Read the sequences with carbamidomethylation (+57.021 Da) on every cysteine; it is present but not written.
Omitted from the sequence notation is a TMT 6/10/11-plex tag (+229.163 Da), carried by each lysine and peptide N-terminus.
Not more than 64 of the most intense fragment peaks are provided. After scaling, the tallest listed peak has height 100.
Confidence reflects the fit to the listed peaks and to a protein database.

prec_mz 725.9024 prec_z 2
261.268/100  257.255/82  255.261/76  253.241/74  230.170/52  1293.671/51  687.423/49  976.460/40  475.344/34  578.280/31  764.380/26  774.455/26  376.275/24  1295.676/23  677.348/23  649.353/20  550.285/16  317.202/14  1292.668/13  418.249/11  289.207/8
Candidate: STCVSPDVK
Match confidence: secure
Formula: C56[13C]8H109N13[15N]2O20S; Theoretical neutral mass: 1449.7903 Da; Error: -0.0 ppm; Bonds covered: 7 of 8; Protein's organism: Mytilus galloprovincialis; Cleavage: one end was not made by the enzyme; Order not fixed by the main ion series: P6-D7
Fragment assignments: whole tag (230.170) | y4 (687.423) | b7 (976.460) | y2 (475.344) | b3 (578.280) | b5 (764.380) | y5 (774.455) | y1 (376.275) | b4 (677.348) | a4 (649.353) | a3 (550.285) | b1 (317.202) | b2 (418.249) | a1 (289.207)

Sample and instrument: The specimen is from Mytilus galloprovincialis. Conditions of this sample: run type: fraction series; material: gills; mixed conditions: control, solvent control (acetone) and TDCPP 10 µg/L at 7 and 28 days; extract: high pH reversed-phase peptide fraction; fraction: fraction 4. Cleavage enzyme: trypsin. Spectra from LTQ Orbitrap Elite.